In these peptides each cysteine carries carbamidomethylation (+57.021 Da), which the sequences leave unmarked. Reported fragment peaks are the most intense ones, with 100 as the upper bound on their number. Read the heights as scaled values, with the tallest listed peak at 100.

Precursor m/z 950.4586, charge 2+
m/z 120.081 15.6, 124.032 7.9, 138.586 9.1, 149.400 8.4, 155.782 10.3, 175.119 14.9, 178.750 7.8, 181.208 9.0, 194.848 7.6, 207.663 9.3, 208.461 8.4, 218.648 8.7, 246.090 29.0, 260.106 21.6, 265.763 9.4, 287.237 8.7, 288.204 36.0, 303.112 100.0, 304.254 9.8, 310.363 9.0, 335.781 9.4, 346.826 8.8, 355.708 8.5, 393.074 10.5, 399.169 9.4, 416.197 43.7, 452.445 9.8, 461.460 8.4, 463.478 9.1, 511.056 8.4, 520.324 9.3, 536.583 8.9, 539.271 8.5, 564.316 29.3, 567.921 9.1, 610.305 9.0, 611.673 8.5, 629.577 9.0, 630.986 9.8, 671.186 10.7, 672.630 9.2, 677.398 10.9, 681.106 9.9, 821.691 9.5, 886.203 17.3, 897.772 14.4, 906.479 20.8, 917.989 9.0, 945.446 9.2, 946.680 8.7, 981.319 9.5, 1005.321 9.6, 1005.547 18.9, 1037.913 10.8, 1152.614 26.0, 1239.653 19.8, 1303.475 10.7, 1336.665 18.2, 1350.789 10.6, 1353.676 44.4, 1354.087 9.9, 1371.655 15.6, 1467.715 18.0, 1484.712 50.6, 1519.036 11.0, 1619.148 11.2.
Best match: [Carbamyl]-AMGIMNSFVNDIFERI
Match probability: 0.99
Mods: carbamylation on the N-terminus
Elemental formula: C83H130N22O25S2
Calculated mass: 1898.9019 Da
Precursor mass error: +0.4 ppm
Observed mass: 1898.903 Da
Residues whose order the peaks leave open: A1-M2, N10-D11, F13-E14, R15-I16
Fragment assignments: y2 (288.20); y4 (564.32); y5 (677.40); y7 (906.48); y8 (1005.55); y9 (1152.61); y10 (1239.65); y11 (1353.68); y12 (1484.71); b2 (246.09); b3 (303.11); b4 (416.20); y11-NH3 (1336.67); y12-NH3 (1467.72); F immonium (120.08)

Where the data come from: The material is from Homo sapiens. The sample: clinical group: histologically normal; time: adult; material: monocytes; extract: basic reversed-phase peptide fractionation; method: basic reversed-phase fractionation, LTQ Orbitrap Elite; fraction: 09. Fragmentation technique: HCD.